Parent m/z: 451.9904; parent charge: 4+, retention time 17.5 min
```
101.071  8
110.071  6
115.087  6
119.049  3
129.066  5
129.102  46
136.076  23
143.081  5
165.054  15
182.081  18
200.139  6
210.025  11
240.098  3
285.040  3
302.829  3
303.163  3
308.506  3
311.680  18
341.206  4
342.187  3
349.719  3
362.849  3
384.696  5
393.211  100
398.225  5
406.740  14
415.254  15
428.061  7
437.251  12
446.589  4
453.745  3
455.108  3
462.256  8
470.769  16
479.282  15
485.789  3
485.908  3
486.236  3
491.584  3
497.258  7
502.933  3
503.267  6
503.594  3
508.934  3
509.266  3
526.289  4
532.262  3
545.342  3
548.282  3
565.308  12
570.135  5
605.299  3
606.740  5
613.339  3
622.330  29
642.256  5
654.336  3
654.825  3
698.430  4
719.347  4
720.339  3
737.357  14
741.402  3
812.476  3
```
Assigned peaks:
182.081 y1 +Y
437.251 y3 +RV
565.308 y4 +Q
622.330 y5 +G
737.357 y6 +N[Deamidated]
200.139 b2 +AK
698.430 b6
349.719 b6 2+
812.476 b7 +N
406.740 b7 2+
470.769 b8 2+ +Q
508.934 b13 3+
548.282 y4-NH3
605.299 y5-NH3
341.206 b6-NH3 2+
398.225 b7-NH3 2+
462.256 b8-NH3 2+
526.289 b9-NH3 2+
342.187 int(GQR)
101.071 immonium Q
136.076 immonium Y
509.266 b13 3+ M+1
What it could be: {"AKTRLQNQQN[Deamidated]GQRVY": "confident, 98%"}
Mods: deamidation on N10; Elemental formula: C75H125N27O25; Calculated mass: 1803.9340 Da; Error: -0.8 ppm; Backbone bonds with an ion: 10 of 14; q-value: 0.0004; Measured neutral mass: 1803.932 Da; Residues the ladder does not order: A1-K2, T3-Q6

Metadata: Species: Homo sapiens. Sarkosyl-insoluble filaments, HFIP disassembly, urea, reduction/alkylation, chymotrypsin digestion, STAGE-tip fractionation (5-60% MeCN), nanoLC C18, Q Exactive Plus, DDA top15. The sample: material: prefrontal cortex, sarkosyl-insoluble filament extract; clinical group: FTLD-TDP type C; extract: sarkosyl-insoluble, chymotrypsin digest; fraction: 3. Proteins were proteolysed with chymotrypsin. Fragmentation was carried out by HCD, with Q Exactive Plus as the instrument.